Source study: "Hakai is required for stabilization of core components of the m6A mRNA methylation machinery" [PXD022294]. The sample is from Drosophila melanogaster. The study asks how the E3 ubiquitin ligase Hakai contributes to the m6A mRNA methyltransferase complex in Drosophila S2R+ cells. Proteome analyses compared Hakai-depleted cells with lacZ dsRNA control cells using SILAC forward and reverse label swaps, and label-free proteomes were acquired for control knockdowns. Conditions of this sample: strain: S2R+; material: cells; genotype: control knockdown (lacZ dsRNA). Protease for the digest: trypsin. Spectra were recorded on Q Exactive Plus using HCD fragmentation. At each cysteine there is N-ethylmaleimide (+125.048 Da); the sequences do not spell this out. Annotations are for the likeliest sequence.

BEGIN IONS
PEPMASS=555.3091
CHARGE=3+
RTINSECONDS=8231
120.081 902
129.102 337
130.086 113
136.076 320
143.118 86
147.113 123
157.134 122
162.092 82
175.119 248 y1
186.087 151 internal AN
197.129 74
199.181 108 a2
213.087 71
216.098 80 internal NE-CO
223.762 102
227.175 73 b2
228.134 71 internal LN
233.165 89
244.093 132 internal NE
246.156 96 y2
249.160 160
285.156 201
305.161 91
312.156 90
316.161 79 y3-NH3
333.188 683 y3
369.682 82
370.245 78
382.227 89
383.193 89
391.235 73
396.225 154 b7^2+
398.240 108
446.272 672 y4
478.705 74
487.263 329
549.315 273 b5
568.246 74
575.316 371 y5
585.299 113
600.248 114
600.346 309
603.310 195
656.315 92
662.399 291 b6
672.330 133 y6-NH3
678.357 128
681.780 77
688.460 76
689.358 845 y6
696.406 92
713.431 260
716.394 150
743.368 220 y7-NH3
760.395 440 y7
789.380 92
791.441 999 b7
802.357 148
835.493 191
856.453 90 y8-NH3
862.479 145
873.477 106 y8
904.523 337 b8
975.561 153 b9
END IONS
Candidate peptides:
- ILNHAIEIANEISAR, 99%
Modifications: none
Calculated monoisotopic mass: 1662.9053 Da
Precursor mass error: +0.1 ppm
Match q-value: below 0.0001
Protein match: Activated Cdc42 kinase-like (Ack-like, Q9I7F7)
Precursor neutral mass: 1662.905 Da
Order not fixed by the main ion series: N3-A5